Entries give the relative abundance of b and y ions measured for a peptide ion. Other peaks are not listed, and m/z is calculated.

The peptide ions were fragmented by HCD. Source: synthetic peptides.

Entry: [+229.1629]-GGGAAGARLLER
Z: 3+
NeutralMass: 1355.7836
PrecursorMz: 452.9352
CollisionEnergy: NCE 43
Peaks
175.1190[1.00] y(1)
287.1917[0.04] b(1)
304.1616[0.14] y(2)
343.7190[0.02] y(5)^2
344.2131[0.07] b(2)
379.2376[0.02] y(6)^2
401.2346[0.57] b(3)
407.7483[0.03] y(7)^2
414.2379[0.38] b(8)^2
417.2456[0.27] y(3)
443.2669[0.06] y(8)^2
470.7799[0.10] b(9)^2
472.2717[0.91] b(4)
478.7854[0.02] y(9)^2
507.2962[0.02] y(10)^2
527.3220[0.08] b(10)^2
530.3297[0.37] y(4)
535.8069[0.07] y(11)^2
543.3088[0.22] b(5)
591.8433[0.11] b(11)^2
600.3303[0.60] b(6)
671.3674[0.08] b(7)
940.5526[0.01] b(9)

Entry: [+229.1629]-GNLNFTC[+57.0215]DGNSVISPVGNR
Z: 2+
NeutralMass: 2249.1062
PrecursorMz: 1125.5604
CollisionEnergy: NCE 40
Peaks
175.1190[0.38] y(1)
287.1917[0.35] b(1)
289.1619[0.05] y(2)
346.1833[0.11] y(3)
401.2346[0.71] b(2)
514.3187[0.37] b(3)
542.3045[0.33] y(5)
628.3616[0.70] b(4)
629.3365[0.39] y(6)
742.4206[0.14] y(7)
775.4300[0.25] b(5)
841.4890[0.06] y(8)
876.4777[0.18] b(6)
928.5211[0.11] y(9)
1036.5083[0.07] b(7)
1042.5640[0.06] y(10)
1099.5854[1.00] y(11)
1151.5353[0.21] b(8)
1208.5568[0.05] b(9)
1214.6124[0.13] y(12)
1322.5996[0.07] b(10)
1374.6431[0.11] y(13)
1409.6317[0.09] b(11)
1475.6907[0.10] y(14)
1622.7592[0.06] y(15)
1736.8020[0.04] y(16)

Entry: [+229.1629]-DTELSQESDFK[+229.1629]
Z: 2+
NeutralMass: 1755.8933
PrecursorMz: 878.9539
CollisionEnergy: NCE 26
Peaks
345.1971[0.29] b(1)
376.2757[0.14] y(1)
523.3442[1.00] y(2)
575.2874[0.29] b(3)
688.3715[0.29] b(4)
725.4031[0.29] y(4)
854.4457[0.14] y(5)
1032.5046[0.14] b(7)
1069.5364[0.29] y(7)
1182.6204[0.14] y(8)
1234.5636[0.71] b(9)
1412.7107[0.14] y(10)

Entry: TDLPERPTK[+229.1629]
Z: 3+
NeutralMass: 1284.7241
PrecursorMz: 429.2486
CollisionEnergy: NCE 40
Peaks
217.0819[0.54] b(2)
287.6917[0.10] y(3)^2
365.7423[0.21] y(4)^2
376.2757[0.32] y(1)
430.2636[0.21] y(5)^2
477.3234[0.16] y(2)
478.7899[1.00] y(6)^2
535.3320[0.31] y(7)^2
574.3762[0.77] y(3)
592.8455[0.06] y(8)^2
859.5199[0.01] y(5)
956.5726[0.02] y(6)

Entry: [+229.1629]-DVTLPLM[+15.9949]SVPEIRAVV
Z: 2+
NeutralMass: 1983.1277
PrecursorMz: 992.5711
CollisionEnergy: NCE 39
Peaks
217.1547[0.01] y(2)
345.1971[0.88] b(1)
444.2656[0.51] b(2)
545.3132[1.00] b(3)
557.3770[0.43] y(5)
658.3973[0.67] b(4)
686.4196[0.01] y(6)
755.4501[0.06] b(5)
783.4723[0.21] y(7)
868.5341[0.10] b(6)
882.5407[0.09] y(8)
969.5728[0.11] y(9)
1102.6016[0.01] b(8)
1326.7450[0.04] y(12)

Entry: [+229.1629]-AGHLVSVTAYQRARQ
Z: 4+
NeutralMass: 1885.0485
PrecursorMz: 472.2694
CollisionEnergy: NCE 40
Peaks
147.0764[0.04] y(1)
248.1475[0.37] b(3)^2
301.2073[0.10] b(1)
303.1775[0.02] y(2)
304.6895[0.10] b(4)^2
354.2237[0.02] b(5)^2
358.2288[0.53] b(2)
374.2146[0.05] y(3)
397.7397[0.03] b(6)^2
411.2225[0.02] y(6)^2
446.7410[0.02] y(7)^2
495.2877[1.00] b(3)
497.2649[0.08] y(8)^2
546.7991[0.07] y(9)^2
590.3151[0.35] y(10)^2
608.3718[0.07] b(4)
639.8493[0.21] y(11)^2
696.3913[0.03] y(12)^2
892.4748[0.01] y(7)
993.5225[0.02] y(8)

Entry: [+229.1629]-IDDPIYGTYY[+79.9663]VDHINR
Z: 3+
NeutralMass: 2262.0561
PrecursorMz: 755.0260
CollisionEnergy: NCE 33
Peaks
175.1190[0.18] y(1)
270.1561[0.09] y(4)^2
289.1619[0.14] y(2)
327.6695[0.03] y(5)^2
343.2543[0.04] b(1)
377.2037[0.03] y(6)^2
402.2459[0.14] y(3)
458.2812[0.11] b(2)
498.7186[0.11] y(7)^2
539.3049[0.41] y(4)
573.3082[1.00] b(3)
580.2502[0.25] y(8)^2
630.7740[0.18] y(9)^2
654.3318[0.23] y(5)
659.2848[0.20] y(10)^2
670.3609[0.50] b(4)
740.8165[0.17] y(11)^2
753.4002[0.23] y(6)
783.4450[0.92] b(5)
845.8849[0.04] y(13)^2
931.4160[0.02] b(13)^2
946.5083[0.16] b(6)
996.4299[0.24] y(7)
1003.5298[0.11] b(7)
1104.5775[0.07] b(8)
1159.4932[0.14] y(8)
1260.5409[0.06] y(9)
1267.6407[0.02] b(9)
1317.5624[0.19] y(10)
1480.6256[0.11] y(11)

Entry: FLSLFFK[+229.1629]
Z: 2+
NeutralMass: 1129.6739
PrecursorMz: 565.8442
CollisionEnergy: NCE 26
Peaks
261.1598[0.37] b(2)
348.1918[0.37] b(3)
376.2757[0.43] y(1)
435.7680[0.02] y(5)^2
461.2758[0.06] b(4)
523.3442[0.93] y(2)
608.3442[0.04] b(5)
670.4125[1.00] y(3)
783.4966[0.21] y(4)
870.5287[0.64] y(5)

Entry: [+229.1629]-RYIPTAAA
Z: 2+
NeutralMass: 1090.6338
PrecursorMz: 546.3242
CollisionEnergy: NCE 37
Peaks
161.0921[0.39] y(2)
232.1292[0.03] y(3)
380.2394[0.23] b(4)^2
386.2713[0.13] b(1)
430.7632[0.81] b(5)^2
466.2818[1.00] b(6)^2
501.8003[0.68] b(7)^2
549.3347[0.11] b(2)
662.4187[0.20] b(3)
860.5192[0.21] b(5)
931.5563[0.21] b(6)